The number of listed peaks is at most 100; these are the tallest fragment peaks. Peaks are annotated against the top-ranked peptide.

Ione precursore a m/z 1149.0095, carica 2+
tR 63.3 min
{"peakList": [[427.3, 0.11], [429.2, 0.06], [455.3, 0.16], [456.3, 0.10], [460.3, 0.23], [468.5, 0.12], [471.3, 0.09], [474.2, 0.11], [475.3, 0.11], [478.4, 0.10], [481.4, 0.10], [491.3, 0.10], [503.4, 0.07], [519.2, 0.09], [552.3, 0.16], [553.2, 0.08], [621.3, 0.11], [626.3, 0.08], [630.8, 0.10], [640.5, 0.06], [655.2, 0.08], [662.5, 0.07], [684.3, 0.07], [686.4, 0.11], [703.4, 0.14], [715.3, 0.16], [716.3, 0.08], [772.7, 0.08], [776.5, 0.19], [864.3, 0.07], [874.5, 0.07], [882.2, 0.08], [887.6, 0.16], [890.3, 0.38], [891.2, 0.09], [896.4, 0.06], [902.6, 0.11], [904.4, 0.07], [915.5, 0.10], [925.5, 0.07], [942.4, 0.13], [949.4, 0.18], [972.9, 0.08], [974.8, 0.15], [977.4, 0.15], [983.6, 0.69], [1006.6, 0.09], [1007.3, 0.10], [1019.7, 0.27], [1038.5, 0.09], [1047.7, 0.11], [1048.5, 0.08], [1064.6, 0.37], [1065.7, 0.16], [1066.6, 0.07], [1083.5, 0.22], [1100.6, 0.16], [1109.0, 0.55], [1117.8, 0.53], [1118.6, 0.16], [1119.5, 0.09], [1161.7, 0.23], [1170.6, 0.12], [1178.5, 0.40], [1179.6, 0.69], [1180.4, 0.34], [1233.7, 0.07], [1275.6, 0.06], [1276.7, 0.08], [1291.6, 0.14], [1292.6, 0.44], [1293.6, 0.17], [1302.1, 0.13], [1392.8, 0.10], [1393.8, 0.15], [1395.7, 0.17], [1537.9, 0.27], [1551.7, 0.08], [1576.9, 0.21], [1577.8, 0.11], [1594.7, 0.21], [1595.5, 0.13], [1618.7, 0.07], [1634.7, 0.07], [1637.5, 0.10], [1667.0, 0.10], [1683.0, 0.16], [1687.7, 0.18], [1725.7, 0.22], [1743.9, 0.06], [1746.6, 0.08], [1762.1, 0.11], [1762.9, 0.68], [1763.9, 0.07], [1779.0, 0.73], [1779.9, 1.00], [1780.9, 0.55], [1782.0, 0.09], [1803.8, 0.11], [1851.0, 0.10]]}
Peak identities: [(1779.0, "y(15)"), (1178.5, "y(10)"), (890.3, "y(15)^2"), (1064.6, "y(9)"), (460.3, "y(4)"), (1576.9, "y(13)-H2O"), (1594.7, "y(13)"), (776.5, "y(7)"), (887.6, "b(8)-H2O or y(8)-NH3"), (1065.7, "y(9) isotope"), (1393.8, "b(12)"), (703.4, "b(7)"), (1291.6, "y(11)"), (1577.8, "y(13)-H2O isotope"), (1392.8, "y(12)"), (491.3, "a(5)"), (519.2, "b(5)"), (1006.6, "b(9)"), (1618.7, "b(14)-NH3"), (662.5, "y(6)"), (904.4, "y(8)"), (1233.7, "b(11)")]
Likeliest peptide: GM(+15.99)GAWPSW(+15.99)TLNC(+57.02)QNSDTLAR
Conf.: 70%
Alternative assignments: GMGAW(+15.99)PSW(+15.99)TLNC(+57.02)QNSDTLAR (confidence 15%)
From protein: Lysozyme like 4 (LYZL4, A0A8D1GZ77) | Protein positions: 119-138

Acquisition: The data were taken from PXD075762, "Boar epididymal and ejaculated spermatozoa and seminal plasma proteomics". Source species: Sus scrofa domesticus. Experimental condition: strain: Pietrain; material: epididymal spermatozoa; health: mature fertile; fraction: gel band 18; extract: SDS extraction, SDS-PAGE in-gel tryptic digest. For digestion, trypsin was used. MS2 spectra: CID, acquired on LTQ Orbitrap Velos. Fragments were measured at unit resolution, so match them within 0.5 m/z.